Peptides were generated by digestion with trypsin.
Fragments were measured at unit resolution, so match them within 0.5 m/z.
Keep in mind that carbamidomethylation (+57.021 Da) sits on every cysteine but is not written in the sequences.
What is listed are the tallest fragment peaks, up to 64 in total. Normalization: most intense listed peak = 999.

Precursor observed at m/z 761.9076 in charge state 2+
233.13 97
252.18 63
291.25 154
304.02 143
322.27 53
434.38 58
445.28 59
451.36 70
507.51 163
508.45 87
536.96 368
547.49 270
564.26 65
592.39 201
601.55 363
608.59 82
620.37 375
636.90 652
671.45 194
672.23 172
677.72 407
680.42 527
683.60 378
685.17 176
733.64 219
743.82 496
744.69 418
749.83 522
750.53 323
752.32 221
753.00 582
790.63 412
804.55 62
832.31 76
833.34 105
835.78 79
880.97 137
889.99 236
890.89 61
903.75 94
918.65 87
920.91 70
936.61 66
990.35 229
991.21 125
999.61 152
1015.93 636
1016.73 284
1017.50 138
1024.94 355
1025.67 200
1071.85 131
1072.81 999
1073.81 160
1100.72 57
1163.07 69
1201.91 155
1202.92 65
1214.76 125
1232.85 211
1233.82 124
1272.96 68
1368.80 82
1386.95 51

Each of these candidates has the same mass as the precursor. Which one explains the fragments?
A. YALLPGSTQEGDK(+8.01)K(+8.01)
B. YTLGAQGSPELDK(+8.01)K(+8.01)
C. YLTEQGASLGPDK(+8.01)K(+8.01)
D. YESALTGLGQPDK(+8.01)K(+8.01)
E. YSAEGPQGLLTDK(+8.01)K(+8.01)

Select E (YSAEGPQGLLTDK(+8.01)K(+8.01)). How many b and y ions match? 6 for A, 9 for B, 8 for C, 10 for D and 21 for E.

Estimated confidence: secure, 99%
Peak labels: b2-18 (233.13); y2 (291.25); b3 (322.27); b4-17 (434.38); b4 (451.36); y4 (507.51); y10^2 (536.96); y11^2 (601.55); y5 (620.37); y12^2 (636.90); y13^2 (680.42); b13^2 (685.17); y6 (733.64); p-18^2 (753.00); y7 (790.63); b9 (903.75); y8 (918.65); b10-17 (999.61); y9 (1015.93); y10 (1072.81); y10 isotope (1073.81); b11-17 (1100.72); y11 (1201.91); y11 isotope (1202.92); b12-18 (1214.76); b12 (1232.85); b12 isotope (1233.82); y12 (1272.96); b13 (1368.80)